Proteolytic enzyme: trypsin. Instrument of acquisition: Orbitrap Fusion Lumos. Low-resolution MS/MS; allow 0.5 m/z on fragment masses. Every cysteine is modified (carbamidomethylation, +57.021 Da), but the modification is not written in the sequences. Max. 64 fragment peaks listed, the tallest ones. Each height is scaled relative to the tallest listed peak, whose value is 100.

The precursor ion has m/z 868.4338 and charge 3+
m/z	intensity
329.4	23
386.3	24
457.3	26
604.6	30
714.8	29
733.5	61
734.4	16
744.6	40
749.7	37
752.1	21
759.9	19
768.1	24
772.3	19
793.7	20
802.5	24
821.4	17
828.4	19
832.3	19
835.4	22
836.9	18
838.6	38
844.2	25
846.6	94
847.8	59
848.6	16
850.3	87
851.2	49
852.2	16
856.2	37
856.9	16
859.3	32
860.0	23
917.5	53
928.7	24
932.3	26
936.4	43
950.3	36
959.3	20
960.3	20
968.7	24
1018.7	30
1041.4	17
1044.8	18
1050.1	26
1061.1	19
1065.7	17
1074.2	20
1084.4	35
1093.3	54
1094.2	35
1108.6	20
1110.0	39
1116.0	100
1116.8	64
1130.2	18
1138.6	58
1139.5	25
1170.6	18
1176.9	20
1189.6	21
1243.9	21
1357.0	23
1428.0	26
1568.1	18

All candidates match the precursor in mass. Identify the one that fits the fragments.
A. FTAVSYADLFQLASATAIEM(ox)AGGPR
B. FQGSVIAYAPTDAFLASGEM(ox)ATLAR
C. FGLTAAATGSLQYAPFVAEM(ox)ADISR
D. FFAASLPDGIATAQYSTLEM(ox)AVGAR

FTAVSYADLFQLASATAIEM(ox)AGGPR, labeled A.

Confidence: 99%
Matched peaks:
329.4 → y3
386.3 → y4
457.3 → y5
604.6 → y6
714.8 → b13(2+)
733.5 → y7
734.4 → y7 M+1
793.7 → b15(2+)
835.4 → b16-H2O(2+)
844.2 → b16(2+)
846.6 → y8
847.8 → y8 M+1
917.5 → y9
936.4 → b18(2+)
959.3 → y19-H2O(2+)
968.7 → b9
1018.7 → y10
1074.2 → b20(2+)
1093.3 → y21(2+)
1110.0 → b21(2+)
1176.9 → y12
1243.9 → b11
1357.0 → b12
1428.0 → b13